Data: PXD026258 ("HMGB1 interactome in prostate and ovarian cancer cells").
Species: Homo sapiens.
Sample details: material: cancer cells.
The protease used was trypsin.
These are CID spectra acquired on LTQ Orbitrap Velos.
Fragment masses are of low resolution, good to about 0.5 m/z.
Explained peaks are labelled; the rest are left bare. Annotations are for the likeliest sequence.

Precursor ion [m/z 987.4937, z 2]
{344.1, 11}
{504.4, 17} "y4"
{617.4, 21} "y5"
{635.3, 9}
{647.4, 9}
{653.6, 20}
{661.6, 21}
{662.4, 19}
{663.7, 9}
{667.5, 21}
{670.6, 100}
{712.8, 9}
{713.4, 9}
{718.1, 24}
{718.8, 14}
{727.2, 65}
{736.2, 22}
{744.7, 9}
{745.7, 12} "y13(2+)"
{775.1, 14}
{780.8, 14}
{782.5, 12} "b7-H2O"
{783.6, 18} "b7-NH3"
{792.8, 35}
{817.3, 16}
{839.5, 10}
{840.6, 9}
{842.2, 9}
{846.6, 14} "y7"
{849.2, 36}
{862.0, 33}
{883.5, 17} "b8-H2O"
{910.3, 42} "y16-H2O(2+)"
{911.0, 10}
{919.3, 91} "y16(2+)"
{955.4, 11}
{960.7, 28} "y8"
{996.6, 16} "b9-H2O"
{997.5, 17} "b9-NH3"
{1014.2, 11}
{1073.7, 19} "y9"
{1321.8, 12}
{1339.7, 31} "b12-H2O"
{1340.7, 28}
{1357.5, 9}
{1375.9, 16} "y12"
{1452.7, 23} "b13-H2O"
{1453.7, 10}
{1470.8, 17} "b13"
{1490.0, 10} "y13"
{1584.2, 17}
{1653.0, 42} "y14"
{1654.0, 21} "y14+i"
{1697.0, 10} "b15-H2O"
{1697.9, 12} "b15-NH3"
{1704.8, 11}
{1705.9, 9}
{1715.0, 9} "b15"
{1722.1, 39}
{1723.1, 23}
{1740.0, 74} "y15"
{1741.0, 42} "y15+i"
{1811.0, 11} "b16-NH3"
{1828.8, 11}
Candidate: HPSYNSNTLNNDIMLIK (0.99)
PTMs: none | Monoisotopic mass: 1972.9677 Da | Protein's organism: Bos taurus | Observed mass: 1972.973 Da | Residues the ladder does not order: S6-T8, N11-D12, M14-L15, I16-K17